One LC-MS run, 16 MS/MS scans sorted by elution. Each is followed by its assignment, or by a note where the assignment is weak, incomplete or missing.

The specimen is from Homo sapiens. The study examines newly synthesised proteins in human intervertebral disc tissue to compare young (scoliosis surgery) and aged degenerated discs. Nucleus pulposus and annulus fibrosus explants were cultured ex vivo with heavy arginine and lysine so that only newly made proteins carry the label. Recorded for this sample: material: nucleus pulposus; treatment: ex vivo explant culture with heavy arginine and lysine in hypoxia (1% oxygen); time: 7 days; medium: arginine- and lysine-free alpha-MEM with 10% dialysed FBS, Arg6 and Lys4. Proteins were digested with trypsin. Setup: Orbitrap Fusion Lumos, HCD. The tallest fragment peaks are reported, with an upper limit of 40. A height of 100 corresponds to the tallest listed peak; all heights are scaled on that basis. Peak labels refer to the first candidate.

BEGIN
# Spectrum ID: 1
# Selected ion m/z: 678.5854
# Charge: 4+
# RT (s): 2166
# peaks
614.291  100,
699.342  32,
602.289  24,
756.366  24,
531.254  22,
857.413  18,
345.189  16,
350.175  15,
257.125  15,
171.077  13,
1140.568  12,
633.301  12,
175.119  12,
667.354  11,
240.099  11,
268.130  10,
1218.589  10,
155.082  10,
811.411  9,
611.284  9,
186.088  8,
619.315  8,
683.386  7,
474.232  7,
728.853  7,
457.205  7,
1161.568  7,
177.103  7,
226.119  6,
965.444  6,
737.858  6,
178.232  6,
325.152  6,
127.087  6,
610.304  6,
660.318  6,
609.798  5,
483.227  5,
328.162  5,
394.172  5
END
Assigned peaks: 175.119 y1 +R, 345.189 y3 +P(ox)G, 474.232 y4 +E, 531.254 y5 +G, 602.289 y6 +A, 699.342 y7 +P, 350.175 y7(2+), 756.366 y8 +G, 857.413 y9 +T, 1140.568 y12 +P(ox)GL, 619.315 y13(2+) +P, 186.088 b2 +QG, 257.125 b3 +A, 611.284 b14(2+), 737.858 b17(2+) +PVG, 328.162 y3-NH3, 457.205 y4-NH3, 610.304 y13-H2O(2+), 240.099 b3-NH3, 394.172 b5-NH3, 728.853 b17-H2O(2+), 127.087 int PG-CO, 155.082 int PG, 171.077 int P(ox)G, 226.119 int GAP, 268.130 int GPP(ox), 325.152 int GPP(ox)G
Peptide call: QGAPGASGDRGPP(ox)GPVGPP(ox)GLTGPAGEP(ox)GR
Chance of being right: 0.30

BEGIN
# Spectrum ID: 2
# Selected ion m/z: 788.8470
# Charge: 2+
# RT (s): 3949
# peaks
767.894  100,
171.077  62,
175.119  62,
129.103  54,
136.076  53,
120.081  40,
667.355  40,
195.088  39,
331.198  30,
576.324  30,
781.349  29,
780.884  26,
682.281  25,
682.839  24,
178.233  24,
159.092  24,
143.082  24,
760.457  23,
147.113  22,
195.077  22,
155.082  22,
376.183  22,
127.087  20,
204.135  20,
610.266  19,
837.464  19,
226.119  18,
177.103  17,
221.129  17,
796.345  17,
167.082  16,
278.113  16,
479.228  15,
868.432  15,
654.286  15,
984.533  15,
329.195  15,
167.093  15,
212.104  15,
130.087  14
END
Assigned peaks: 147.113 y1 +K, 479.228 y3 +NW(diox), 610.266 y4 +M, 796.345 y5 +W, 195.088 b2 +HG, 682.281 b7, 781.349 b8 +V, 129.103 y1-H2O, 130.087 y1-NH3, 167.093 a2, 654.286 a7, 159.092 W immonium
Peptide call: HGTDDGVVWMNW(diox)K
Chance of being right: 0.85
Modifications: dioxidation on W12
Residues whose order the peaks leave open: H1-G2, T3-V7, N11-W12

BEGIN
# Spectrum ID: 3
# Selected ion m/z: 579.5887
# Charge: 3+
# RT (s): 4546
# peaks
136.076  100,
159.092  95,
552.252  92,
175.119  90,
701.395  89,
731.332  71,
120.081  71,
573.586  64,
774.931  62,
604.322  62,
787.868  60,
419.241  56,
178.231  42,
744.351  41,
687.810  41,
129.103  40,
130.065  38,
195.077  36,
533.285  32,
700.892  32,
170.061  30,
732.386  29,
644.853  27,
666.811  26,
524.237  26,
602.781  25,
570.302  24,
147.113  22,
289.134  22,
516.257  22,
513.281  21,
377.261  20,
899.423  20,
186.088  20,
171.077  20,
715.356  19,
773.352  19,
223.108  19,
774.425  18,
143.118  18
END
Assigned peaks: none
Peptide call: unidentified

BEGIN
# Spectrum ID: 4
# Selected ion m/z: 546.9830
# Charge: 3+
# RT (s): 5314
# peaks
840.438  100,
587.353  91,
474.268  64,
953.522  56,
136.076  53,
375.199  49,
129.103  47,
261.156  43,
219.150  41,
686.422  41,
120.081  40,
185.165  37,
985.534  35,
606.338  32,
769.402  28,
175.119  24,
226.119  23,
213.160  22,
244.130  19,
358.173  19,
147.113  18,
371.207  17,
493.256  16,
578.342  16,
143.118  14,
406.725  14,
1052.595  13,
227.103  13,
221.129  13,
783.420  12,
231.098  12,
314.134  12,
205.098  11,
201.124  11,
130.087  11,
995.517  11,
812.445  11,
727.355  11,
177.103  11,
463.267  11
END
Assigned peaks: 147.113 y1 +K, 261.156 y2 +N, 375.199 y3 +N, 474.268 y4 +V, 587.353 y5 +L, 686.422 y6 +V, 493.256 b4, 606.338 b5 +L, 769.402 b6 +Y, 840.438 b7 +A, 953.522 b8 +L, 1052.595 b9 +V, 129.103 y1-H2O, 130.087 y1-NH3, 244.130 y2-NH3, 358.173 y3-NH3, 578.342 a5, 812.445 a7, 185.165 int LV-CO, 213.160 int LV, 136.076 Y immonium
Peptide call: (cam)-GLQHLYALVLVNNK
Chance of being right: 0.35
Runners-up: GLQH(cam)LYALVLVNNK (0.35)

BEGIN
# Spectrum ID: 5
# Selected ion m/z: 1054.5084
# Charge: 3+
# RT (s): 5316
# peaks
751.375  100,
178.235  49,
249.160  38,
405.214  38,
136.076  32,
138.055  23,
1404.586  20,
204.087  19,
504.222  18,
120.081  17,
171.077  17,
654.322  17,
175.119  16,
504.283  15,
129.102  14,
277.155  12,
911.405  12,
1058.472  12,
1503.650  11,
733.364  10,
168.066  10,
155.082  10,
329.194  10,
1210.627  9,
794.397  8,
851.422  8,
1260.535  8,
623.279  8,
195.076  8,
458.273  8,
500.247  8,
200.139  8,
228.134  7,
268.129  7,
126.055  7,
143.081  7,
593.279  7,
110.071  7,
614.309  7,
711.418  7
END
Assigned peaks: 500.247 y4, 654.322 y6 +PG, 751.375 y7 +P, 911.405 y8 +C(cam), 1058.472 y9 +F, 1260.535 y11 +SD, 1404.586 y13 +GS, 1503.650 y14 +V, 277.155 b2 +YI, 405.214 b3 +Q, 504.283 b4 +V, 129.102 y1-H2O, 733.364 y7-H2O, 614.309 b10-NH3(2+), 249.160 a2, 155.082 int PG, 200.139 int QV-CO, 228.134 int QV, 504.222 int PPGHN(deam), 110.071 H immonium, 120.081 F immonium, 136.076 Y immonium
Peptide call: YIQVVYLHNNN(deam)ISVVGSSDFC(cam)PPGHN(deam)TK
Chance of being right: 0.25
Runners-up: YIQVVYLHN(deam)NNISVVGSSDFC(cam)PPGHN(deam)TK (0.25); YIQVVYLHNN(deam)NISVVGSSDFC(cam)PPGHN(deam)TK (0.25); YIQVVYLHNNNISVVGSSDFC(cam)PPGHN(deam)TK as its M+1 isotope (0.05)

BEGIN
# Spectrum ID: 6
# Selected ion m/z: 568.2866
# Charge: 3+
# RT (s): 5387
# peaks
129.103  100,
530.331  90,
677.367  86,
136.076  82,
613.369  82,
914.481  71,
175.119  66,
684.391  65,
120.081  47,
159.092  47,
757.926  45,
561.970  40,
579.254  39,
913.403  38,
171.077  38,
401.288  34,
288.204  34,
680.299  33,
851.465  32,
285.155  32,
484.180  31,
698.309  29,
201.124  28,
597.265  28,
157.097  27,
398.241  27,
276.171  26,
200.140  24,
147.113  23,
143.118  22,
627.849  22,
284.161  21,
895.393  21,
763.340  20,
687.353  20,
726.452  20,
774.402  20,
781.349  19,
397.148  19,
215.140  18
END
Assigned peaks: 175.119 y1 +R, 288.204 y2 +L, 401.288 y3 +I, 530.331 y4 +E, 677.367 y5 +M(ox), 397.148 b3 +DSH(cam), 484.180 b4 +S, 597.265 b5 +L, 698.309 b6 +T, 913.403 b8 +TN, 613.369 y5-CH4SO, 726.452 y6-CH4SO, 579.254 b5-H2O, 680.299 b6-H2O, 781.349 b7-H2O, 895.393 b8-H2O
Peptide call: DSH(cam)SLTTNIM(ox)EILR
Chance of being right: 0.35
Runners-up: (cam)-DSHSLTTNIM(ox)EILR (0.30); D(cam)SHSLTTNIM(ox)EILR (0.05)

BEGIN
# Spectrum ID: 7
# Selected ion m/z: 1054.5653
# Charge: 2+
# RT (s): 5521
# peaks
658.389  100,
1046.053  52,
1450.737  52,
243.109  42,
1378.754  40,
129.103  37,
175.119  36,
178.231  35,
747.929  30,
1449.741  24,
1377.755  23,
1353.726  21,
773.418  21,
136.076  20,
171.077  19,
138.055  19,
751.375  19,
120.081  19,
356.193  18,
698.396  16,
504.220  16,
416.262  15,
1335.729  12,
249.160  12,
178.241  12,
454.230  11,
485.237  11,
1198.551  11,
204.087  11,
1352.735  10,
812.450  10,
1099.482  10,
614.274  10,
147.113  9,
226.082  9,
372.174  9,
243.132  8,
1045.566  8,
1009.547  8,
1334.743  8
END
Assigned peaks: 175.119 y1 +R, 416.262 y3 +QL, 658.389 y5 +LE, 773.418 y6 +N(deam), 243.109 b2 +NQ, 356.193 b3 +L, 485.237 b4 +E, 614.274 b5 +E, 1449.741 b13, 1009.547 y8-NH3, 1377.755 y12-NH3, 226.082 b2-NH3, 372.174 int LEE, 1378.754 y12-NH3 M+1, 1450.737 b13 M+1
Peptide call: NQLEEVPSALPRN(deam)LEQLR as its M+1 isotope
Chance of being right: 0.75

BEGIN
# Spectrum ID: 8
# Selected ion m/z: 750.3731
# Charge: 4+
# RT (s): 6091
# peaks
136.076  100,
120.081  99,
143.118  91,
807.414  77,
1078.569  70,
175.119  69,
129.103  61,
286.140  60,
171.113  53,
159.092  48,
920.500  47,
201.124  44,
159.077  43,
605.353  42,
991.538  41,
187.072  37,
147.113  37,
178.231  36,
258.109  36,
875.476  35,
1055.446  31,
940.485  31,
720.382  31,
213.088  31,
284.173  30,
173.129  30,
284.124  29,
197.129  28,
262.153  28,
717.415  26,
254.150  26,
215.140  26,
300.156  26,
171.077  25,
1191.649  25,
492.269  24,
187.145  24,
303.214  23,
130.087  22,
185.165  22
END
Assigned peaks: 147.113 y1 +K, 284.173 y2 +H, 492.269 y4 +HA, 605.353 y5 +L, 720.382 y6 +D, 807.414 y7 +S, 920.500 y8 +L, 991.538 y9 +A, 1078.569 y10 +S, 1191.649 y11 +L, 171.113 b2 +VA, 286.140 b3 +D, 129.103 y1-H2O, 130.087 y1-NH3, 143.118 a2, 258.109 int ADA, 300.156 int DAL
Peptide call: VADALTN(deam)AVAHVDDMPNALSALSDLHAHK as its M+1 isotope
Chance of being right: 0.35
Runners-up: VADALTN(deam)AVAHVDDMPN(deam)ALSALSDLHAHK (0.30); VADALTNAVAHVDDMPN(deam)ALSALSDLHAHK as its M+1 isotope (0.20)

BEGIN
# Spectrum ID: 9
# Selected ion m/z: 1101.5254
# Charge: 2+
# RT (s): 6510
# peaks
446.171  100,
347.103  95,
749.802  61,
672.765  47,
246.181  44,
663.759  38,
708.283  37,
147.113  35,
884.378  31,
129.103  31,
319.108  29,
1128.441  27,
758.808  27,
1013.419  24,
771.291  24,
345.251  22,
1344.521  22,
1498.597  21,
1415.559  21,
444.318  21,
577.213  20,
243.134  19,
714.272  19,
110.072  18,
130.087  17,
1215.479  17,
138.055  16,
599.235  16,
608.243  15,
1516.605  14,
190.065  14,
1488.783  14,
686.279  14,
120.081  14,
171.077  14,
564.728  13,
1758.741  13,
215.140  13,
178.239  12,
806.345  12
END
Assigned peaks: 147.113 y1 +K, 246.181 y2 +V, 345.251 y3 +V, 444.318 y4 +V, 1488.783 y14, 347.103 b2 +C(cam)E(cam), 446.171 b3 +V, 577.213 b4 +M, 714.272 b5 +H, 771.291 b6 +G, 884.378 b7 +I, 1013.419 b8 +E, 1128.441 b9 +D, 564.728 b9(2+), 1215.479 b10 +S, 608.243 b10(2+), 1344.521 b11 +E, 672.765 b11(2+), 1415.559 b12 +A, 708.283 b12(2+), 1516.605 b13 +T, 758.808 b13(2+), 1758.741 b15 +LE, 129.103 y1-H2O, 130.087 y1-NH3, 599.235 b10-H2O(2+), 663.759 b11-H2O(2+), 1498.597 b13-H2O, 749.802 b13-H2O(2+), 806.345 b14-H2O(2+), 319.108 a2, 686.279 a5, 215.140 int TL, 243.134 int IE, 110.072 H immonium
Peptide call: C(cam)E(cam)VMHGIEDSEATLEVVVK
Chance of being right: 0.50
Runners-up: (cam)-C(cam)EVMHGIEDSEATLEVVVK (0.25)

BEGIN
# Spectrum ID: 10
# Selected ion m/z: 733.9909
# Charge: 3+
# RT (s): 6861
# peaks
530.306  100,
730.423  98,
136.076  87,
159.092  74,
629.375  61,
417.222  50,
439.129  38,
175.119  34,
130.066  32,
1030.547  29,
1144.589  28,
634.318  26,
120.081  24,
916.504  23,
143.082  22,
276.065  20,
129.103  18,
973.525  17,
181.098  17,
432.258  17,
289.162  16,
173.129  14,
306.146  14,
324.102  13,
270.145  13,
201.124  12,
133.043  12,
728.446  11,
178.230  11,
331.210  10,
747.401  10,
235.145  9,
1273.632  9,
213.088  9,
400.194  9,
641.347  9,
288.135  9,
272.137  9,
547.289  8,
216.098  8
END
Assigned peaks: 175.119 y1 +R, 289.162 y2 +N, 417.222 y3 +Q, 530.306 y4 +I, 629.375 y5 +V, 730.423 y6 +T, 916.504 y7 +W, 973.525 y8 +G, 1030.547 y9 +G, 1144.589 y10 +N, 1273.632 y11 +E, 143.082 b1 +(carb)-V, 306.146 b2 +Y, 272.137 y2-NH3, 400.194 y3-NH3, 288.135 b2-H2O, 173.129 int TV-CO, 201.124 int TV, 216.098 int NT, 276.065 int C(cam)D, 324.102 int YC(cam), 439.129 int YC(cam)D, 133.043 C(cam) immonium, 136.076 Y immonium, 159.092 W immonium
Peptide call: (carb)-VYC(cam)DMNTENGGWTVIQNR
Chance of being right: 0.80

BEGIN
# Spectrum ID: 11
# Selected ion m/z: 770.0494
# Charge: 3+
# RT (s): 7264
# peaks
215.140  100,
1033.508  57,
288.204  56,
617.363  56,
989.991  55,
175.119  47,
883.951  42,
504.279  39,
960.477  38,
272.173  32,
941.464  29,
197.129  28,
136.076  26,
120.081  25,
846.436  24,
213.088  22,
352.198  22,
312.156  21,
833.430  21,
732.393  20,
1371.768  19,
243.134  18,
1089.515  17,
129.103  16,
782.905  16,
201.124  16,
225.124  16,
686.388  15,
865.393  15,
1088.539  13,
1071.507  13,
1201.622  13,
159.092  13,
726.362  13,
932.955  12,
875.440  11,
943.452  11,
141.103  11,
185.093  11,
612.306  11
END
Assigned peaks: 175.119 y1 +R, 288.204 y2 +L, 504.279 y4 +SE, 617.363 y5 +I, 732.393 y6 +D, 846.436 y7 +N, 960.477 y8 +N, 1088.539 y9 +Q, 1201.622 y10 +L, 726.362 y12(2+) +LD(na), 782.905 y13(2+) +L, 833.430 y14(2+) +T, 883.951 y15(2+) +T, 941.464 y16(2+) +D, 989.991 y17(2+) +P, 1033.508 y18(2+) +S, 243.134 b2 +EI, 943.452 y8-NH3, 1071.507 y9-NH3, 875.440 y15-NH3(2+), 932.955 y16-NH3(2+), 225.124 b2-H2O, 312.156 b3-H2O, 1089.515 b10-H2O, 215.140 a2, 185.093 int SP, 201.124 int IS, 213.088 int PD
Peptide call: EISPDTTLLDLQNNDISELR, carrying a sodium ion in place of a proton (+21.982 Da) at an undetermined site
Chance of being right: 0.90

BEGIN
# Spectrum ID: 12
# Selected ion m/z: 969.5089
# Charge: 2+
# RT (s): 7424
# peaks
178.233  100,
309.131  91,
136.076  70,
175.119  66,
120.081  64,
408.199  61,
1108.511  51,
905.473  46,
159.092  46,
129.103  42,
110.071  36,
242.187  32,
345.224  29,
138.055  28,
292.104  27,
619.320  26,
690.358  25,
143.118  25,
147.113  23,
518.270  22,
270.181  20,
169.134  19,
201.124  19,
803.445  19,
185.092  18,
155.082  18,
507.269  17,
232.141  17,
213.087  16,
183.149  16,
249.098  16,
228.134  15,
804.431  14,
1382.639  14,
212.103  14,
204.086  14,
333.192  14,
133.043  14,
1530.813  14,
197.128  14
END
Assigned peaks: 147.113 y1 +K, 333.192 y2 +W, 518.270 y4 +GQ, 619.320 y5 +T, 690.358 y6 +A, 803.445 y7 +L, 1530.813 y14, 309.131 b2 +(carb)-QH, 408.199 b3 +V, 507.269 b4 +V, 129.103 y1-H2O, 292.104 b2-NH3, 110.071 H immonium, 159.092 W immonium
Peptide call: (carb)-QHVVSVEEALLATGQWK
Chance of being right: 0.90
Modifications: carbamylation on the N-terminus
Residues whose order the peaks leave open: Q1-H2, S5-L10, G14-Q15

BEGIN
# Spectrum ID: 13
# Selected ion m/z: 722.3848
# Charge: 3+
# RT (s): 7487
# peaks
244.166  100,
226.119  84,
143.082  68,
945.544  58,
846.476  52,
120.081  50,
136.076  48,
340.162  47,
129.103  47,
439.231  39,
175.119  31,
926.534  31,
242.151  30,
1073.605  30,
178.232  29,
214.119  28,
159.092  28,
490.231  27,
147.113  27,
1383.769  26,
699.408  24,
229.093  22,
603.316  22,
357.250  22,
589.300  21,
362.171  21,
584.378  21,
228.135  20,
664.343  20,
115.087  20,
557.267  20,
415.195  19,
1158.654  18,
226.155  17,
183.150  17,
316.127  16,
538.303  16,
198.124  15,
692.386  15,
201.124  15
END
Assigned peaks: 147.113 y1 +K, 244.166 y2 +P, 357.250 y3 +I, 584.378 y5 +VQ, 699.408 y6 +D, 846.476 y7 +F, 945.544 y8 +V, 1158.654 y10 +NV, 1383.769 y12 +PQ, 692.386 y12(2+), 143.082 b1 +(carb)-V, 242.151 b2 +V, 557.267 b5 +NNS, 129.103 y1-H2O, 226.155 y2-H2O, 115.087 a1, 198.124 int PQ-CO, 214.119 int VN, 226.119 int PQ, 228.135 int VQ, 229.093 int NN, 316.127 int NNS, 340.162 int PQN, 362.171 int VFD, 415.195 int VNNS, 439.231 int PQNV, 490.231 int FDVQ, 538.303 int PQNVV, 664.343 int PQPQNV, 120.081 F immonium
Peptide call: (carb)-VVNNSPQPQNVVFDVQIPK
Chance of being right: 0.85
Modifications: carbamylation on the N-terminus
Residues whose order the peaks leave open: N3-S5, P6-Q7, P8-Q9, N10-V11, V15-Q16

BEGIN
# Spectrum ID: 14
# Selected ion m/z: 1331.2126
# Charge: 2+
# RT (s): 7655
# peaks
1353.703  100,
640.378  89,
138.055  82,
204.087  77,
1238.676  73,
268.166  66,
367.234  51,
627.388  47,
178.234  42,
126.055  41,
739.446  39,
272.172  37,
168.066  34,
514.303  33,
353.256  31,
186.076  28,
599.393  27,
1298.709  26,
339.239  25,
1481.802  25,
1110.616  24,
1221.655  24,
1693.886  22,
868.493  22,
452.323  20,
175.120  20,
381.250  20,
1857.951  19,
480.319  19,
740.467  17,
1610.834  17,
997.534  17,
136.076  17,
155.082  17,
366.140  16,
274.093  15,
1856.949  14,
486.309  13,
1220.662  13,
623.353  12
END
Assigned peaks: 175.120 y1 +R, 272.172 y2 +P, 640.378 y6, 739.446 y7 +V, 868.493 y8 +E, 997.534 y9 +E, 1110.616 y10 +L, 1238.676 y11 +Q, 1353.703 y12 +N(deam), 1481.802 y13 +K, 1610.834 y14 +E, 268.166 b3 +LPG, 381.250 b4 +L, 480.319 b5 +V, 627.388 b6 +F, 740.467 b7 +L, 623.353 y6-NH3, 1220.662 y11-H2O, 1221.655 y11-NH3, 1693.886 y15-CH4SO, 1856.949 y16-CH4SO, 353.256 a4, 452.323 a5, 599.393 a6, 1298.709 precursor-CH4SO(2+), 155.082 int PG, 367.234 int PGLV, 514.303 int PGLVF, 136.076 Y immonium, 1857.951 y16-CH4SO M+1
Peptide call: LPGLVFLYM(ox)EKN(deam)QLEEVPSALPR as its M+1 isotope
Chance of being right: 0.90
Modifications: oxidation on M9 and deamidation on N12
Residues whose order the peaks leave open: L1-G3, Y8-M9, P18-L21

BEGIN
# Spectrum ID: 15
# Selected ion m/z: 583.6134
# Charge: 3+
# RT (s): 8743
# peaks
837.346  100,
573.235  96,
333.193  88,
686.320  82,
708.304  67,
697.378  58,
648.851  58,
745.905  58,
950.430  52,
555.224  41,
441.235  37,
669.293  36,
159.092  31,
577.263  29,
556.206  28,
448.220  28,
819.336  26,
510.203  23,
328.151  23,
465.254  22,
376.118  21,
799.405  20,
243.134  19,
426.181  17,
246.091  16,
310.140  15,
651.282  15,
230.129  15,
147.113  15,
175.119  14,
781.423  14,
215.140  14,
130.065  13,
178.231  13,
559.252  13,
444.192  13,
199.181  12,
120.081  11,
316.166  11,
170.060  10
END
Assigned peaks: 147.113 y1 +K, 333.193 y2 +W, 448.220 y3 +D, 577.263 y4 +E, 708.304 y5 +M, 837.346 y6 +E, 950.430 y7 +I, 246.091 b2 +(cam)-MG, 444.192 b4 +PT, 573.235 b5 +E, 686.320 b6 +L, 799.405 b7 +L, 316.166 y2-NH3, 559.252 y4-H2O, 819.336 y6-H2O, 426.181 b4-H2O, 555.224 b5-H2O, 215.140 int EL-CO, 243.134 int EL, 310.140 int PTE-H2O, 328.151 int PTE, 376.118 int MED, 441.235 int PTEL, 159.092 W immonium
Peptide call: (cam)-MGPTELLIEMEDWK
Chance of being right: 0.70

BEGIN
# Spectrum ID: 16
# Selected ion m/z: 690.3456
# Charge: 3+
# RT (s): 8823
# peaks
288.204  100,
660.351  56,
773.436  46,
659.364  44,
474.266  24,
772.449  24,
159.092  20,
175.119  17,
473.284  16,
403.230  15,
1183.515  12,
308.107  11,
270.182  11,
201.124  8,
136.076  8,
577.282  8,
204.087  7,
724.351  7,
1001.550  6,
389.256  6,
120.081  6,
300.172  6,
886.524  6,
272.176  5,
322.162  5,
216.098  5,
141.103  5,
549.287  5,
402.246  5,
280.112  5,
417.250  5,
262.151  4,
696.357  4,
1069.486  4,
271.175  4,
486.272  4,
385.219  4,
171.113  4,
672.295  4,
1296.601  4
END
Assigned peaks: 175.119 y1 +R, 288.204 y2 +L, 403.230 y3 +N(deam), 474.266 y4 +A, 660.351 y5 +W, 773.436 y6 +I, 886.524 y7 +I, 1001.550 y8 +N(deam), 171.113 b2 +LG, 270.182 b3 +V, 417.250 b4 +F, 577.282 b5 +C(cam), 724.351 b6 +F, 1183.515 b10, 1296.601 b11 +I, 271.175 y2-NH3, 385.219 y3-H2O, 322.162 y5-NH3(2+), 389.256 a4, 549.287 a5, 696.357 a6, 216.098 int SQ, 272.176 int IW-CO, 280.112 int FC(cam)-CO, 300.172 int IW, 308.107 int FC(cam), 120.081 F immonium, 159.092 W immonium
Peptide call: LGVFC(cam)FSQEN(deam)IIWAN(deam)LR
Chance of being right: 0.95
Runners-up: LGVFC(cam)FSQ(deam)ENIIWAN(deam)LR (0.05)
Modifications: carbamidomethylation on C5, deamidation on N10 and deamidation on N15
Residues whose order the peaks leave open: L1-G2, S7-E9